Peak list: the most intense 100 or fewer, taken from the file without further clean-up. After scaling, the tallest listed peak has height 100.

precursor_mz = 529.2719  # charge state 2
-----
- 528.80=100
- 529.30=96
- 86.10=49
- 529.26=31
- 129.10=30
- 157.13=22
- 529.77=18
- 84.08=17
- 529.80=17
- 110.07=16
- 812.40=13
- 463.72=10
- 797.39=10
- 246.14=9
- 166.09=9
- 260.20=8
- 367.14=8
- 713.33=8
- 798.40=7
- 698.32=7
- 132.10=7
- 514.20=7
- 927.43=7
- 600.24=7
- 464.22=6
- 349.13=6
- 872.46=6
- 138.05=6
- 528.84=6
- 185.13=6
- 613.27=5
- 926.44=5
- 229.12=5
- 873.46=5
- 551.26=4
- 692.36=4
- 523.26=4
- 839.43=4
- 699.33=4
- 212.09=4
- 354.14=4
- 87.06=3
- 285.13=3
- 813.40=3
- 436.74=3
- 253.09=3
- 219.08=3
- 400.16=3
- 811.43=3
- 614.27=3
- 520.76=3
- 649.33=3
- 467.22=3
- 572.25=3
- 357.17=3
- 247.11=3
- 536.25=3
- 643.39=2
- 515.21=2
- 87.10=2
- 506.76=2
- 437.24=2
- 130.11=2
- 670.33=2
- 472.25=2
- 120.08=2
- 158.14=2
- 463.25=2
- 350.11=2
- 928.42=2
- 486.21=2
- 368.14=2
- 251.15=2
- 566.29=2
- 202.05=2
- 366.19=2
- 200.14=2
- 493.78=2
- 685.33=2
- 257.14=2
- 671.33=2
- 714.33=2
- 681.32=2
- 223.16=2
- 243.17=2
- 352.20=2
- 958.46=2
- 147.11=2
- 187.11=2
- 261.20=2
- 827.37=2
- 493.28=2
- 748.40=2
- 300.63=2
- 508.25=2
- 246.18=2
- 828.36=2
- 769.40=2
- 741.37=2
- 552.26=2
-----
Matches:
#1 VM(+15.99)DTHLVNI - confident
PTMs: oxidation on M2 | Chemical formula: C45H76N12O15S | Theoretical neutral mass: 1056.5274 Da | Mass error: +1.8 ppm | Matched intensity: 24% | Bonds covered: 6 of 8 | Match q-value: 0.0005 | Species: Homo sapiens | Precursor neutral mass: 1056.529 Da | Stretches of unproven order: D3-H5
Peak assignments: 86.10 -> imm. L/I | 87.06 -> imm. N | 87.10 -> imm. L/I iso1 | 110.07 -> imm. H | 132.10 -> y1 | 229.12 -> y2-17 | 246.14 -> y2 | 247.11 -> b2 | 300.63 -> b5^2 | 352.20 -> int THL | 354.14 -> int DTH | 357.17 -> b6^2 | 463.72 -> b8^2 | 467.22 -> int DTHL | 520.76 -> precursor-17^2 | 536.25 -> b5-64 | 572.25 -> a5 | 600.24 -> b5 | 649.33 -> b6-64 | 685.33 -> a6 | 713.33 -> b6 | 714.33 -> b6 iso1 | 748.40 -> b7-64 | 811.43 -> y7 | 812.40 -> b7 | 813.40 -> b7 iso1 | 926.44 -> b8 | 958.46 -> y8

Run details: The sample material stems from Homo sapiens. Experimental condition: run type: fraction series; strain: SK-N-MC expressing HLA-A*02:01; material: cells; health: Ewing sarcoma; treatment: interferon gamma; dose: 100 IU/mL; time: 24 h; extract: HLA class I peptides (bb7.2 immunoprecipitation); fraction: 1. The peptides were analyzed without enzymatic digestion. Which instrument and fragmentation? Orbitrap Fusion and HCD.